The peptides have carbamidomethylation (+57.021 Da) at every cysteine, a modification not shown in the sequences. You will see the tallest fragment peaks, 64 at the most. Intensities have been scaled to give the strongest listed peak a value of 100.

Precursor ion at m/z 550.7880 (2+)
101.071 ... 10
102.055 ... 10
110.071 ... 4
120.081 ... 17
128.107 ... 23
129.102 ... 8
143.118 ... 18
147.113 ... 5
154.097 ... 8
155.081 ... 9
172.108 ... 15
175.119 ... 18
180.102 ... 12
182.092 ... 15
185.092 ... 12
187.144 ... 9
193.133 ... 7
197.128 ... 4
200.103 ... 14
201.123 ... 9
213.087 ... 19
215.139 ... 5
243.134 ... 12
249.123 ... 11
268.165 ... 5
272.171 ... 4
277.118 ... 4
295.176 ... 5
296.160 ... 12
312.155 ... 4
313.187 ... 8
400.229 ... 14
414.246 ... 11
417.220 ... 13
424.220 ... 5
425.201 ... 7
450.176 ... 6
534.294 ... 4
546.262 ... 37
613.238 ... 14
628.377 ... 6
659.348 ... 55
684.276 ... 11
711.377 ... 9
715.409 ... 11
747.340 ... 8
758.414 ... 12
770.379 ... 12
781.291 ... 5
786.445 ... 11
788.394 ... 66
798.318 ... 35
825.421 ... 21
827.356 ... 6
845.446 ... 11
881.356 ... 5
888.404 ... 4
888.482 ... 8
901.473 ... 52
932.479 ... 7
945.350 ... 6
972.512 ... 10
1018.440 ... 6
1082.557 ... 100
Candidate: QALEIENQR
How sure: 99%
Lower-ranked matches: none
Mods: none; Calculated mass: 1099.5622 Da; Backbone bonds with an ion: 7 of 8; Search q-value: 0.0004; Precursor neutral mass: 1099.561 Da; Residues whose order the peaks leave open: N7-Q8
What each peak is:
m/z 101.071: a(1)
m/z 102.055: imm. E
m/z 172.108: a(2)
m/z 175.119: y(1)
m/z 182.092: b(2)-H2O
m/z 200.103: b(2)
m/z 295.176: b(3)-H2O
m/z 296.160: b(3)-NH3
m/z 313.187: b(3)
m/z 417.220: y(3)
m/z 424.220: b(4)-H2O
m/z 425.201: b(4)-NH3
m/z 546.262: y(4)
m/z 659.348: y(5)
m/z 770.379: y(6)-H2O
m/z 788.394: y(6)
m/z 901.473: y(7)
m/z 972.512: y(8)

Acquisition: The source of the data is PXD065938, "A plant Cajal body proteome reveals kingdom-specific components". Sample: Nicotiana benthamiana. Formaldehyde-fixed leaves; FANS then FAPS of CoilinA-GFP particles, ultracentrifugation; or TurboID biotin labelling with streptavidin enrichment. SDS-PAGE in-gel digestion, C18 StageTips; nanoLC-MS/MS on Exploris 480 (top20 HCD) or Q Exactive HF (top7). The sample: material: leaf nuclear fractions and isolated Cajal bodies; extract: fluorescence-activated sorted nuclei and particles, crosslink reversed; method: label-free, Orbitrap Exploris 480, top20 HCD; pooled peak list. Digestion enzyme: trypsin. Fragment m/z values are singly charged equivalents where a charge could be assigned, and as recorded otherwise.